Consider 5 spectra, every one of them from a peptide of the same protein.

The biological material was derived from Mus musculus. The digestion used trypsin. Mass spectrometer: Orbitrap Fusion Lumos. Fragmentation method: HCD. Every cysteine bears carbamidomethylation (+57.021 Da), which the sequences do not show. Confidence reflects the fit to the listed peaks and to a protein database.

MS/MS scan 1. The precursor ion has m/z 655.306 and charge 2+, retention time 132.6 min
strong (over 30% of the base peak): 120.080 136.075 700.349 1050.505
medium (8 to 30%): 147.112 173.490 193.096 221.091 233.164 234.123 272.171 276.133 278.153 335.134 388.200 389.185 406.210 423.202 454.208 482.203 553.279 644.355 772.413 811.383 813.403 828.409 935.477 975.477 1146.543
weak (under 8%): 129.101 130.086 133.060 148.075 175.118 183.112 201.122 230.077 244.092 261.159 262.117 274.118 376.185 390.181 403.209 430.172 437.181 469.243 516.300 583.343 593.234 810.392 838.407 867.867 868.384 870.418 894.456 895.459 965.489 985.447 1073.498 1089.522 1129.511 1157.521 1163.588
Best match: YGNFQFFQMK (prob. 0.99)
Peak labels: imm(F) 120.080 | y1-18 129.101 | y1-17 130.086 | imm(Y) 136.075 | y1 147.112 | a2 193.096 | b2 221.091 | int NF-28 234.123 | int NF 262.117 | int FQ 276.133 | y2 278.153 | b3 335.134 | y3-18 388.200 | y3-17 389.185 | y3 406.210 | int FQF 423.202 | a4 454.208 | b4 482.203 | y4 553.279 | b5-17 593.234 | y5 700.349 | y6-17 811.383 | y6 828.409 | y7 975.477 | y8 1089.522 | y9-17 1129.511 | y9 1146.543

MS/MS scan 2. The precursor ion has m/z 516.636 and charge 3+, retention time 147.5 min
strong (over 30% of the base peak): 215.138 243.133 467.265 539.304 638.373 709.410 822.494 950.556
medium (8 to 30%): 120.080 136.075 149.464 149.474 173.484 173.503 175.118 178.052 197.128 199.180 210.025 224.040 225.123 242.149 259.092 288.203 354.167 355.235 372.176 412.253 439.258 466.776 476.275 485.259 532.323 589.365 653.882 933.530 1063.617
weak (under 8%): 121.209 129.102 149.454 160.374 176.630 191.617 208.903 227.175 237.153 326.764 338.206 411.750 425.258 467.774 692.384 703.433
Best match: LEELIQLAVNHLR (prob. 0.99)
Peak labels: y1 175.118 | int LI-28 199.180 | a2 215.138 | b2-18 225.123 | int LI 227.175 | int IQ 242.149 | b2 243.133 | int EE 259.092 | y2 288.203 | b3-18 354.167 | int LIQ 355.235 | b3 372.176 | y7(2+) 411.750 | int QLAV 412.253 | y3 425.258 | y8-17(2+) 467.265 | b4 485.259 | y9(2+) 532.323 | y4 539.304 | y5 638.373 | y6-17 692.384 | y6 709.410 | y7 822.494 | y8-17 933.530 | y8 950.556

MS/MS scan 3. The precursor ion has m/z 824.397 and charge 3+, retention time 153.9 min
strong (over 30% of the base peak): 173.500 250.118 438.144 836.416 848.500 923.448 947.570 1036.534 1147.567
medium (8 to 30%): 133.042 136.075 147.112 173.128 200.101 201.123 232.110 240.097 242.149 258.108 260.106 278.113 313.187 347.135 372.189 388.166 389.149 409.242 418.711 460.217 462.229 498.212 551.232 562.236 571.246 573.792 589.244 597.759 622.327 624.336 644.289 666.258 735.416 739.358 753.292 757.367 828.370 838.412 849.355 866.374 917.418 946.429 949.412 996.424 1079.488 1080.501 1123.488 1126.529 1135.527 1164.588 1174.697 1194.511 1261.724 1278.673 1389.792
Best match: NYCIDSLEQAIQLSPDNTYVK (prob. 0.99)
Peak labels: imm(C(cam)) 133.042 | imm(Y) 136.075 | y1 147.112 | int SL-28 173.128 | int QA 200.101 | int SL 201.123 | int EQ-18 240.097 | int IQ 242.149 | a2 250.118 | int EQ 258.108 | b2-18 260.106 | b2 278.113 | int QAI 313.187 | int CID 389.149 | y3 409.242 | y7(2+) 418.711 | b3 438.144 | y8(2+) 462.229 | b4 551.232 | y10-18(2+) 573.792 | y5 624.336 | b5 666.258 | y6 739.358 | b6 753.292 | y7 836.416 | b7-17 849.355 | b7 866.374 | y8 923.448 | y9 1036.534 | b9 1123.488 | y10-17 1147.567 | y10 1164.588 | b10 1194.511

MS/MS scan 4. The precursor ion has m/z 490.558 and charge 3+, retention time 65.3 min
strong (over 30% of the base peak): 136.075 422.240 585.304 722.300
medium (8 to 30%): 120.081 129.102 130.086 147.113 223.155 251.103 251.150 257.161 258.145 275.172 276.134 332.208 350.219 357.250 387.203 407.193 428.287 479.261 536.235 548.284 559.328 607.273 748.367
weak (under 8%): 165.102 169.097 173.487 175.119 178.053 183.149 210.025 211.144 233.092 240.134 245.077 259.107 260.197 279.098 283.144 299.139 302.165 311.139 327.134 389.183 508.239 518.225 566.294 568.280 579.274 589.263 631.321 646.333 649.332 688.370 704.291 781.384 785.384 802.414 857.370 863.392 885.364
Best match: KYDEADYYFQK (prob. 0.99)
Peak labels: imm(F) 120.081 | y1-18 129.102 | y1-17 130.086 | imm(Y) 136.075 | y1 147.113 | int DE 245.077 | int YD-28 251.103 | y2-18 257.161 | y2-17 258.145 | y2 275.172 | int FQ 276.134 | int YD 279.098 | int YF-28 283.144 | int YY-28 299.139 | int YF 311.139 | int YY 327.134 | b3-18 389.183 | b3 407.193 | y3 422.240 | a4 508.239 | b4-18 518.225 | b4 536.235 | y4-17 568.280 | a5 579.274 | y4 585.304 | b5-18 589.263 | b5 607.273 | b6-18 704.291 | b6 722.300 | y5 748.367 | a7 857.370 | y6 863.392 | b7 885.364

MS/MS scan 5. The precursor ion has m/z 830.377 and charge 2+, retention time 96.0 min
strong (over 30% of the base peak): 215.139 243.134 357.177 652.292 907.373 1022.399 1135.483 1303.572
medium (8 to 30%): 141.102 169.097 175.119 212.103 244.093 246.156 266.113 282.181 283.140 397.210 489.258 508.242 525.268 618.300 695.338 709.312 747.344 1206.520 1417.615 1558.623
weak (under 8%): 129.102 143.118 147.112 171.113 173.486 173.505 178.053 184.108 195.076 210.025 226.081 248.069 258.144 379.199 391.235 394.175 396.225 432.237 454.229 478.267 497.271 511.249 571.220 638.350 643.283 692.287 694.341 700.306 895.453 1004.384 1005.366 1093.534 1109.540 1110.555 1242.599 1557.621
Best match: IENPALDCEEGWAR (prob. 0.99)
Peak labels: int PA-28 141.102 | int PA 169.097 | y1 175.119 | int NP-28 184.108 | int NP 212.103 | a2 215.139 | int EN-18 226.081 | b2 243.134 | int EN 244.093 | y2 246.156 | int PAL 282.181 | int NPA 283.140 | b3 357.177 | int NPAL 396.225 | int PALD 397.210 | y3 432.237 | b4 454.229 | y4 489.258 | a5 497.271 | b5-17 508.242 | b5 525.268 | y5 618.300 | b6 638.350 | y11-18(2+) 643.283 | y11(2+) 652.292 | y12-18(2+) 700.306 | y12(2+) 709.312 | y6 747.344 | y7 907.373 | y8-18 1004.384 | y8-17 1005.366 | y8 1022.399 | y9 1135.483 | y10 1206.520 | y11 1303.572 | y12 1417.615
Further peaks fit a co-eluting peptide: GISCMNTTVSESPFK, charge 2, m/z 829.38; its peaks: y1 147.112 | b2 171.113 | b3 258.144 | y3 391.235 | y4 478.267 | y6 694.341 | y10 1109.540

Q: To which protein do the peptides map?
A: Interferon-induced protein with tetratricopeptide repeats 2 (Ifit2, Q64112).

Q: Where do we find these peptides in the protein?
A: IENPALDCEEGWAR (133-146), NYCIDSLEQAIQLSPDNTYVK (192-212), LEELIQLAVNHLR (310-322), KYDEADYYFQK (347-357), YGNFQFFQMK (375-384).

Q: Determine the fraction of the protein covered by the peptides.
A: The peptides include 69 of the 472 residues of the protein (15%).